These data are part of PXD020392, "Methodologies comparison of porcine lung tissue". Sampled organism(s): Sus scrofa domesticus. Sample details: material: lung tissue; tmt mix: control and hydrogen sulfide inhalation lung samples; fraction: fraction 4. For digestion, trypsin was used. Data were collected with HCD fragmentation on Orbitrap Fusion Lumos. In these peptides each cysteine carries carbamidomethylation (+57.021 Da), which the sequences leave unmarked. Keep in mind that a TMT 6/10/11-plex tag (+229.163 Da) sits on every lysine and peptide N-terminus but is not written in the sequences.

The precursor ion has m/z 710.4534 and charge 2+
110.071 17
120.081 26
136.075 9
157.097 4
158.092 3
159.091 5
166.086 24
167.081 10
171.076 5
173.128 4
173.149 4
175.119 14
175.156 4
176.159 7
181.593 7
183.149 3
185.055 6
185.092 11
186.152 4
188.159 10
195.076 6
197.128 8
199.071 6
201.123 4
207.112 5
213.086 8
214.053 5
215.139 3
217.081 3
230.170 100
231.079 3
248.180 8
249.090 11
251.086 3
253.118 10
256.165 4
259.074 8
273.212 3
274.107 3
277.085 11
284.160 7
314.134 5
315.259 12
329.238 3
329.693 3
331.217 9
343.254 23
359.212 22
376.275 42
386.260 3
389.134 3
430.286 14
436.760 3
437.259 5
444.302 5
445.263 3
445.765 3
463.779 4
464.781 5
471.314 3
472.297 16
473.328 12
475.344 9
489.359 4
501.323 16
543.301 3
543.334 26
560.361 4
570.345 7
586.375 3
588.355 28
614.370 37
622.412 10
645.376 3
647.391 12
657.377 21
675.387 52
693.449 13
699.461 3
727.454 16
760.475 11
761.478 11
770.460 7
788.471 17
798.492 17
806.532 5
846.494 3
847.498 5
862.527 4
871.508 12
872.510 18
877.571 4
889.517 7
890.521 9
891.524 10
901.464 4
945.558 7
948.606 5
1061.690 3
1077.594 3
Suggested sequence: ELAAIAFVK 0.99
Mods: only the fixed ones
Formula: C62[13C]8H116N12[15N]2O16
Monoisotopic mass: 1418.8903 Da
Bond coverage: 8 of 8
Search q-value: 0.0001
Precursor neutral mass: 1418.892 Da
Residues the ladder does not order: none
Interpreted peaks: 120.081 is imm. F; 230.170 is intact tag; 256.165 is internal-LAA; 331.217 is a1+; 359.212 is b1+; 376.275 is y1+; 444.302 is a2+; 472.297 is b2+; 475.344 is y2+; 543.334 is b3+; 586.375 is a4+; 614.370 is b4+; 622.412 is y3+; 693.449 is y4+; 699.461 is a5+; 727.454 is b5+; 798.492 is b6+; 806.532 is y5+; 877.571 is y6+; 945.558 is b7+; 948.606 is y7+; 1061.690 is y8+